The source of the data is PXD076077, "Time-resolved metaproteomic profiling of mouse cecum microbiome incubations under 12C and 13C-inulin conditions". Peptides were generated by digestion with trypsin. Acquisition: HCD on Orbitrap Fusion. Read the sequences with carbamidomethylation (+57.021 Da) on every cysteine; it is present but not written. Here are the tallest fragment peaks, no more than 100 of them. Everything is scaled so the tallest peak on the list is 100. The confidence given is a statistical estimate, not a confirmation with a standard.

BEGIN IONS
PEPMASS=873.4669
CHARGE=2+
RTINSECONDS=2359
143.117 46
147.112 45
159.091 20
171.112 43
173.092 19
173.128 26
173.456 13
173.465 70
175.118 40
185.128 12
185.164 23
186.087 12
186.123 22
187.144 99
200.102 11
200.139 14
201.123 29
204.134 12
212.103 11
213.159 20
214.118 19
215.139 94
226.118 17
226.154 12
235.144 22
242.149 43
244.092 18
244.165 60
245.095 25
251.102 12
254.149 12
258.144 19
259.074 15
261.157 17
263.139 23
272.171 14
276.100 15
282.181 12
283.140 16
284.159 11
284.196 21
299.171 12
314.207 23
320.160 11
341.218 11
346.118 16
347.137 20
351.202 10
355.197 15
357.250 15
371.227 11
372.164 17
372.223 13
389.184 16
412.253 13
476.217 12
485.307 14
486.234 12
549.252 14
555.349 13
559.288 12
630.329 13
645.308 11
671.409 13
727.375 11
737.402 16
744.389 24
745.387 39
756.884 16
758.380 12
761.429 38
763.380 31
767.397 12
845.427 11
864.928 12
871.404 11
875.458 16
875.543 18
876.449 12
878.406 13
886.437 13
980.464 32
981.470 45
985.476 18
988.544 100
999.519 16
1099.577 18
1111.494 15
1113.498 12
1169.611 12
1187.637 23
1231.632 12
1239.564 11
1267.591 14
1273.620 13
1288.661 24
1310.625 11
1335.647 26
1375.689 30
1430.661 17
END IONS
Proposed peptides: {"AVIQM[+15.9949]AQPGYSVLQPK": "99%"}
Formula: C78H128N20O23S; Calculated mass: 1744.9182 Da; Intensity explained: 25%; Observed mass: 1744.919 Da
Interpreted peaks:
988.54	y9+
244.17	y2+
143.12	a2+
147.11	y1+
171.11	b2+
1187.64	y11+
284.20	b3+
347.14	QM[+15.9949]A internal
1099.58	y10-NH3+
389.18	IQM[+15.9949] internal
283.14	QPG internal
355.20	y3-NH3+
485.31	y4+
412.25	b4+
671.41	y6+
630.33	b6+
372.22	y3+
559.29	b5+
758.38	b7+
226.15	y2-H2O+
341.22	VIQ internal
Likely co-fragmented peptide: FSHSGNQLDGPITAFR/2 at m/z 873.93, with y1+ 175.12, b3+ 372.16, y7+ 761.43, b8+ 871.40, y8+ 876.45, y11+ 1231.63, y12+ 1288.66, y13+ 1375.69